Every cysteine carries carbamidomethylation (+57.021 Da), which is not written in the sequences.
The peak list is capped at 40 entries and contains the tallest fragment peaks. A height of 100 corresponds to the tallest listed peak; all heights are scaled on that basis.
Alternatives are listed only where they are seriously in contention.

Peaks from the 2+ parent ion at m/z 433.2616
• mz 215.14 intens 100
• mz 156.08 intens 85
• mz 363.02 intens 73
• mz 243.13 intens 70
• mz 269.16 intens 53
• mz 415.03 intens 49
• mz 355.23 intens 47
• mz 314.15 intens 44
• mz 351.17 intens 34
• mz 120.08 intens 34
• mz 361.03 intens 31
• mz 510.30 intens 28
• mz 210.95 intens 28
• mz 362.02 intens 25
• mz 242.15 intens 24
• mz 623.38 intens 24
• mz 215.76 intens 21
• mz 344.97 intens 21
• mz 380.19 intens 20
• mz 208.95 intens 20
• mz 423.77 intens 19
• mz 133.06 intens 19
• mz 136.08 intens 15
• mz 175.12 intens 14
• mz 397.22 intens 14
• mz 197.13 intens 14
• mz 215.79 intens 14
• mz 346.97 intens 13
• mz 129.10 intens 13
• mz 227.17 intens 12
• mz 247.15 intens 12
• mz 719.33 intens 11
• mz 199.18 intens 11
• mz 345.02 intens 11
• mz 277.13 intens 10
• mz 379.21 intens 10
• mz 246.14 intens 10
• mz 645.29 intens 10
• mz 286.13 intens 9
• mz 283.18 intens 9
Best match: KNIYSLK
Chance of being right: 0.75
Also possible: KLNLYSK - 0.10
Observed mass: 864.509 Da
Ion assignments (first sequence):
  510.30 y4
  623.38 y5
  136.08 imm. Y
  129.10 y1-H2O

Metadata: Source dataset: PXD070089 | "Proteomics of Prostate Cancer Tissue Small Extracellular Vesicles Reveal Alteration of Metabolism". Sample source (organism): Mus musculus. sEVs isolated by ultracentrifugation with an iodixanol cushion; urea lysis, reduction and alkylation, acetone precipitation, trypsin digestion, C18 desalting; label-free LC-MS/MS on a Q Exactive HF. Recorded for this sample: material: prostate tissue small extracellular vesicles; extract: ultracentrifugation with iodixanol density cushion. Digestion enzyme: trypsin. Recorded with HCD fragmentation (instrument: Q Exactive HF).